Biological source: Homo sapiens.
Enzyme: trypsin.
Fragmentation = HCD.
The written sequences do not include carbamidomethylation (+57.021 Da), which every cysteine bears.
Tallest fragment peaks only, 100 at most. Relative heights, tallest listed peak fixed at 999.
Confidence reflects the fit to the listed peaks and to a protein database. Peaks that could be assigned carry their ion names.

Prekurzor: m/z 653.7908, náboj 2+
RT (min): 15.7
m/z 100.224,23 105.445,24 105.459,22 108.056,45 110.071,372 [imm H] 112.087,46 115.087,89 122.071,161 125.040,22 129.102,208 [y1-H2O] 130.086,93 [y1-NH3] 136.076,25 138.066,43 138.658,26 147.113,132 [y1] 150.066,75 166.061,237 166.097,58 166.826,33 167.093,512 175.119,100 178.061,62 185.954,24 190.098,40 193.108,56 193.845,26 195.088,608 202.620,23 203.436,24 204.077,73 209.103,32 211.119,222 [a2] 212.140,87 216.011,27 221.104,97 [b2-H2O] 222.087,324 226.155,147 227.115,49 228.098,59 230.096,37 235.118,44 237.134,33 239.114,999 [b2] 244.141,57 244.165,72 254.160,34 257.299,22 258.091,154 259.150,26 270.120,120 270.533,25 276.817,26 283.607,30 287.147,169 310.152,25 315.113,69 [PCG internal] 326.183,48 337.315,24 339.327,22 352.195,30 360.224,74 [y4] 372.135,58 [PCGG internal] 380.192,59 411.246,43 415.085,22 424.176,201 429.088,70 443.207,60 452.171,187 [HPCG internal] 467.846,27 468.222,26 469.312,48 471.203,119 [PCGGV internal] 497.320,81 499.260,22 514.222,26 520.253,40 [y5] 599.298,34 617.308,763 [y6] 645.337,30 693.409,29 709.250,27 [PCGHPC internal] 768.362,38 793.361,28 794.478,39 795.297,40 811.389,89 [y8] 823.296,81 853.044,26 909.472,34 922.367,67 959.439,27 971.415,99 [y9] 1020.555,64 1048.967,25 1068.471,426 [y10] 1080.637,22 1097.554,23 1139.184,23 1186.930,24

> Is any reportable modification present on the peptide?
Modifications to report: none.

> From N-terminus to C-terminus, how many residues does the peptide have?
The peptide is 12 residues long.

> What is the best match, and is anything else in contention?
THPCGHPCGGVK
Estimated probability: 99%